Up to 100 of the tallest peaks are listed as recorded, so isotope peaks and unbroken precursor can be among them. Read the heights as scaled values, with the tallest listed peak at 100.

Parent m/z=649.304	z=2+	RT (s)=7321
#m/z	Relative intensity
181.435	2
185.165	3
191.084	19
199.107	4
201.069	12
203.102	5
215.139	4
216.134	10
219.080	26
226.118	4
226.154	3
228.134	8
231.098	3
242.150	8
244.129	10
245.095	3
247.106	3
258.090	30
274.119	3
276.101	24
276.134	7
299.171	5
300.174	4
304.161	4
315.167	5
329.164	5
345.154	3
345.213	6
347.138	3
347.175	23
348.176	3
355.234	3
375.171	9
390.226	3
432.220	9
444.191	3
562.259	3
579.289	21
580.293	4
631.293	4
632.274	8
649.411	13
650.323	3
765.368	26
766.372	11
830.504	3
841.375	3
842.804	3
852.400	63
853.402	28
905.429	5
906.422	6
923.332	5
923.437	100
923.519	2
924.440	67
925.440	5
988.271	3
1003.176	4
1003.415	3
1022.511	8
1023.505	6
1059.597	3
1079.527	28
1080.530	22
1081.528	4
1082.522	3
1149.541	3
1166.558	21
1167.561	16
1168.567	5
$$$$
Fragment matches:
- y2 +ER, 304.161
- y3 +Q, 432.220
- y4 +F, 579.289
- y5 +W, 765.368
- y6 +S, 852.400
- y7 +A, 923.437
- y8 +V, 1022.511
- y9 +G, 1079.527
- y10 +S, 1166.558
- b2 +MS, 219.080
- b3 +G, 276.101
- b4 +V, 375.171
- y4-NH3, 562.259
- y7-H2O, 905.429
- y10-NH3, 1149.541
- b2-H2O, 201.069
- b3-H2O, 258.090
- a2, 191.084
- a4, 347.175
- SGV-H2O internal, 226.118
- GVA internal, 228.134
- SGV internal, 244.129
- SW internal, 274.119
- FQ internal, 276.134
- SGVA internal, 315.167
- ASW internal, 345.154
- a4 iso1, 348.176
- y4 iso1, 580.293
- y5 iso1, 766.372
- y6 iso1, 853.402
- y7 iso1, 924.440
- y7 iso2, 925.440
- y8 iso1, 1023.505
- y9 iso1, 1080.530
- y9 iso2, 1081.528
- y9 iso3, 1082.522
- y10 iso1, 1167.561
- y10 iso2, 1168.567
Match: MSGVASWFQER (very strong, 99%)
Calculated mass: 1296.5921 Da
Share of listed intensity explained: 82%
Backbone bonds with an ion: 9 of 10
Measured neutral mass: 1296.593 Da
Order taken from the database: E10-R11

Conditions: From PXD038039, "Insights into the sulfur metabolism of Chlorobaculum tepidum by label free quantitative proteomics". Material from Chlorobaculum tepidum TLS was analysed. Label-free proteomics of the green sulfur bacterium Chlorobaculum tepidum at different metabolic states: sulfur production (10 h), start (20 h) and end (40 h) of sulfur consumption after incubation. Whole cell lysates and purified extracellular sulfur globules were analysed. Protease used: trypsin. Fragmentation was carried out by HCD.